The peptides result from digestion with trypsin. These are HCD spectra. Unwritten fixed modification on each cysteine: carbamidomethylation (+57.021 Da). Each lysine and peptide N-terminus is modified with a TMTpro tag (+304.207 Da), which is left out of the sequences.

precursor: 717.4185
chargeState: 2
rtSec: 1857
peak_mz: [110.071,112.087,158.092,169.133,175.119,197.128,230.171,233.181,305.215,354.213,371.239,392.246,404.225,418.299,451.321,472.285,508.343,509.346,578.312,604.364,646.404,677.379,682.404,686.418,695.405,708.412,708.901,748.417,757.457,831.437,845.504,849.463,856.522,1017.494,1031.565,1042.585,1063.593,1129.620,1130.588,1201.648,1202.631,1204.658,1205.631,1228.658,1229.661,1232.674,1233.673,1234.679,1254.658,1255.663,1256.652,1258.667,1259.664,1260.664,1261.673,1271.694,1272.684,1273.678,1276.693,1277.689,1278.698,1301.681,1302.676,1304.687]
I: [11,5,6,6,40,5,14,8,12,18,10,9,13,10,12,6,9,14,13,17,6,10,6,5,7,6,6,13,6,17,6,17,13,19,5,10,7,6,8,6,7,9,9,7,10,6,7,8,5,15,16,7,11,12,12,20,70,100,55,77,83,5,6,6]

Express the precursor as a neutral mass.
With 1.00728 as the proton mass, (m/z − 1.00728) × 2 = 1432.822 Da.

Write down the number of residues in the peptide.
Length: 11 residues.

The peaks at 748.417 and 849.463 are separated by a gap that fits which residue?
gap=101.046; residue=threonine (T); residue mass=101.048

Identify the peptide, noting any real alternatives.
{"SGEVATITPVR": 0.99}

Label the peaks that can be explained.
y1+	175.119
y3+	371.239
y4+	472.285
y6+	686.418
y7+	757.457
y8+	856.522
y10+	1042.585
b1+	392.246
b3+	578.312
b4+	677.379
b5+	748.417
b6+	849.463
b8+	1063.593
y1-NH3+	158.092
y3-NH3+	354.213
prec-H2O++	708.412
prec-NH3++	708.901
immonium R-NH3	112.087
tag ion	305.215

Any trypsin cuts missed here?
None present.

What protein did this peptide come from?
Protein Daple (CCDC88C, Q9P219), residues 1947 to 1957.

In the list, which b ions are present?
b1, b3, b4, b5, b6 and b8.